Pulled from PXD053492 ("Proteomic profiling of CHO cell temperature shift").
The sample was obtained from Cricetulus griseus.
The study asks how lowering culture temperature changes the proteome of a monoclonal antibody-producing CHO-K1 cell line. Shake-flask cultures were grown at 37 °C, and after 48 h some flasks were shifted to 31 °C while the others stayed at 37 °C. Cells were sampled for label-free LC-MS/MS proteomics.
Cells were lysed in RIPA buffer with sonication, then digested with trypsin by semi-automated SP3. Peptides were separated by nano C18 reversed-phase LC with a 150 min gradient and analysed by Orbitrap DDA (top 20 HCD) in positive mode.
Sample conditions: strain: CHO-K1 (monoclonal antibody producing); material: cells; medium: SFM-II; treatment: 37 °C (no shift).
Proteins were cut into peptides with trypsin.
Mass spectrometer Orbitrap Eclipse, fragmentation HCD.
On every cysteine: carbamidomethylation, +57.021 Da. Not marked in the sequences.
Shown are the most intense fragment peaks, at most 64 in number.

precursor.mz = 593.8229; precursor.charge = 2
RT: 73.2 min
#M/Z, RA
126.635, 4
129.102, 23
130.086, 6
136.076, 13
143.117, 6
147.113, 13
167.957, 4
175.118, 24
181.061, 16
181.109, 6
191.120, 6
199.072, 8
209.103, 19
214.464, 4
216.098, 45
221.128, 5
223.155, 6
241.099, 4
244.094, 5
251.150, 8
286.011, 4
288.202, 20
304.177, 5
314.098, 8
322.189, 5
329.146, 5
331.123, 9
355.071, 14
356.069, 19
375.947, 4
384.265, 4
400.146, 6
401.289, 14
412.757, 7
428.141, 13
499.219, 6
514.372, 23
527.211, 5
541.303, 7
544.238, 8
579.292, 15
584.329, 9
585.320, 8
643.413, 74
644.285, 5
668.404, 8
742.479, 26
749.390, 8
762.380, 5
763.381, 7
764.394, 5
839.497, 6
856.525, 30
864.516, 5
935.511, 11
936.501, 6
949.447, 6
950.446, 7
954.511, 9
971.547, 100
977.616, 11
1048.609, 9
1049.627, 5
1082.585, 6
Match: SQDNVELILR 0.99
Mass error: -3.5 ppm
Bonds covered: 8 of 9
Source protein: ARF GTPase-activating protein GIT2 isoform X11 (Git2, A0A9J7FYN1)
Protein's organism: Cricetulus griseus
Observed mass: 1185.631 Da
Ions assigned: 175.12 -> y1, 199.07 -> b2-17, 216.10 -> b2, 244.09 -> QD internal, 288.20 -> y2, 314.10 -> b3-17, 329.15 -> DNV internal, 331.12 -> b3, 384.27 -> y3-17, 401.29 -> y3, 428.14 -> b4-17, 514.37 -> y4, 527.21 -> b5-17, 541.30 -> y9-18^2, 544.24 -> b5, 585.32 -> precursor-17^2, 643.41 -> y5, 742.48 -> y6, 839.50 -> y7-17, 856.53 -> y7, 954.51 -> y8-17, 971.55 -> y8, 1082.59 -> y9-17